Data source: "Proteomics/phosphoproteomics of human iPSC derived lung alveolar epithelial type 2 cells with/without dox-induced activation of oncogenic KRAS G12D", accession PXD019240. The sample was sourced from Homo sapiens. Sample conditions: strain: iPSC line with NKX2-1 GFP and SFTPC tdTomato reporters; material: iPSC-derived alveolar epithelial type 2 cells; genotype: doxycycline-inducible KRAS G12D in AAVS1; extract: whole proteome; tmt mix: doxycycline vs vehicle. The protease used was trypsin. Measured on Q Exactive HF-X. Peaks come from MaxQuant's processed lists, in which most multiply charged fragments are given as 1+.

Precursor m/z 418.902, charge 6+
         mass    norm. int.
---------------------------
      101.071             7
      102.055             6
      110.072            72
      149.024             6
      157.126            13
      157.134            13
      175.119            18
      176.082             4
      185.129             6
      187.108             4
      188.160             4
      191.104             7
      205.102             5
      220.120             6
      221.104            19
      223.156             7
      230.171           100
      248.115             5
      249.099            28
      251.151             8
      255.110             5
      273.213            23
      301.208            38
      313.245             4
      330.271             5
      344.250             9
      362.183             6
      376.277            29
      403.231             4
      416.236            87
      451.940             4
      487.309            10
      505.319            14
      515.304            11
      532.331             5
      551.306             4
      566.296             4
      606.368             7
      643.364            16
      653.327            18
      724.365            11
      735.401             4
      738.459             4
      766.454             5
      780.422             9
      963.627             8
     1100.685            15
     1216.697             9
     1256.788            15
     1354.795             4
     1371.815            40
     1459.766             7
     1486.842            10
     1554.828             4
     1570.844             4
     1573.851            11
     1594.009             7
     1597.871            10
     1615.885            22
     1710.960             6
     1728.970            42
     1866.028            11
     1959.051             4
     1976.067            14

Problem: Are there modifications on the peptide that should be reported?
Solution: Yes. The peptide carries the following: a TMT 6/10/11-plex tag on the N-terminus, a TMT 6/10/11-plex tag on K12 and a TMT 6/10/11-plex tag on K15.

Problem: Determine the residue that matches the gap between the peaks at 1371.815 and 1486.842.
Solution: Observed 115.027, residue mass 115.027, matched to aspartate (D).

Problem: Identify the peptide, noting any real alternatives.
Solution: [+229.1629]-ADVQHLEDDRHK[+229.1629]TEK[+229.1629]
Estimated confidence: confident
Other candidates: none

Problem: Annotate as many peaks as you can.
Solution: y1 376.277, y2 505.319, y3 606.368, y4 963.627, y5 1100.685, y6 1256.788, y7 1371.815, y8 1486.842, y9 1615.885, y10 1728.970, y11 1866.028, b1 301.208, b2 416.236, b3 515.304, b4 643.364, b5 780.422, y7-NH3 1354.795, y9-H2O 1597.871, y10-H2O 1710.960, y12-H2O 1976.067, a1 273.213, a3 487.309, internal-HL-CO 223.156, internal-HL 251.151, internal-DRHK[+229.1629] 766.454, imm. Q 101.071, imm. E 102.055, imm. H 110.072, tag ion 230.171

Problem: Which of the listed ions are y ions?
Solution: y1, y2, y3, y4, y5, y6, y7, y8, y9, y10 and y11.

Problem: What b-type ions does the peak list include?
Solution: b1, b2, b3, b4 and b5.

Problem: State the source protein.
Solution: Centrosomal protein of 55 kDa (CEP55, Q53EZ4), residues 289 to 303.

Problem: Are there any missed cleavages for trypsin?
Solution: The sequence shows 2: after R10 and K12.